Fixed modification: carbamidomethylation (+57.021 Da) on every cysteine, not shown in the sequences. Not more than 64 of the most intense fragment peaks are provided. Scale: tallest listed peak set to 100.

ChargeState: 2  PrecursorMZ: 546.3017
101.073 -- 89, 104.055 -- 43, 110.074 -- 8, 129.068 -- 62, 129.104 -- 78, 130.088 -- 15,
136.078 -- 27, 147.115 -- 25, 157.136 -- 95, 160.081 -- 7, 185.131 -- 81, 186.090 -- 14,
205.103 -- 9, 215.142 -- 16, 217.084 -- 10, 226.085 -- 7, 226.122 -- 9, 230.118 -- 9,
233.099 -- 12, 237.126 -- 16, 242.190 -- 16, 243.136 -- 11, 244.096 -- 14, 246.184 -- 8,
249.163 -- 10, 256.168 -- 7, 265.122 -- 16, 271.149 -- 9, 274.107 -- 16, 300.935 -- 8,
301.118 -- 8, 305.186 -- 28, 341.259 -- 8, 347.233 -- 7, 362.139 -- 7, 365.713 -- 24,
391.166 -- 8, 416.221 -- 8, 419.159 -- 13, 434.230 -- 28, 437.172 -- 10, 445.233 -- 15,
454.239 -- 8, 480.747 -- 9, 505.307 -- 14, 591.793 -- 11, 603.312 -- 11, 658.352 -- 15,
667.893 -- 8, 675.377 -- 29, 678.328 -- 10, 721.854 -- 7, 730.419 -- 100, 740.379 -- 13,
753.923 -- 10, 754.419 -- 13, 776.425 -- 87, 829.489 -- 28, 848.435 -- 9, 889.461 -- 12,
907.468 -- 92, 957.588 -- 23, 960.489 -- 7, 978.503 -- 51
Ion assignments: 147.12 y1 +K; 305.19 y3 +GT; 434.23 y4 +E; 675.38 y6 +QI; 776.43 y7 +T; 907.47 y8 +M; 454.24 y8++; 978.50 y9 +A; 185.13 b2 +LA; 129.10 y1-H2O; 130.09 y1-NH3; 416.22 y4-H2O; 658.35 y6-NH3; 889.46 y8-H2O; 445.23 y8-H2O++; 960.49 y9-H2O; 480.75 y9-H2O++; 157.14 a2; 205.10 int. MT-CO; 215.14 int. IE-CO; 230.12 int. TQ; 233.10 int. MT; 243.14 int. IE; 101.07 immonium Q; 104.06 immonium M
Best hit: LAMTQIEGTK (99%)
Modifications: none
Molecular formula: C46H82N12O16S
Error: +17.9 ppm
Source protein: Pyruvate kinase (pyk, A0A2R8A0K1)
Measured neutral mass: 1090.589 Da
Order not fixed by the main ion series: Q5-I6, G8-T9
Another precursor seems to contribute: GAGDTYIKVPQGTTVK, 3+, precursor 545.64. Ions: 129.07 b2; 186.09 b3; 246.18 y2; 301.12 b4; 347.23 y3; 505.31 y5; 730.42 y7; 829.49 y8; 957.59 y9

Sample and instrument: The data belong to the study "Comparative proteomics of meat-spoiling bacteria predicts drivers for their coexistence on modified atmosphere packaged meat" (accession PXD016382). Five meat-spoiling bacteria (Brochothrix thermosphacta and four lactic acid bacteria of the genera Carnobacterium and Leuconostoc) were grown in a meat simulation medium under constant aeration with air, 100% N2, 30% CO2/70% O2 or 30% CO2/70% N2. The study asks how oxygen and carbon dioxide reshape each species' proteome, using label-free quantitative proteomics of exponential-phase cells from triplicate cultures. Sample conditions: material: bacterial cells; medium: meat simulation medium; time: exponential growth phase. Digestion protease: trypsin. Precursors were fragmented using HCD; instrument: Q Exactive HF-X.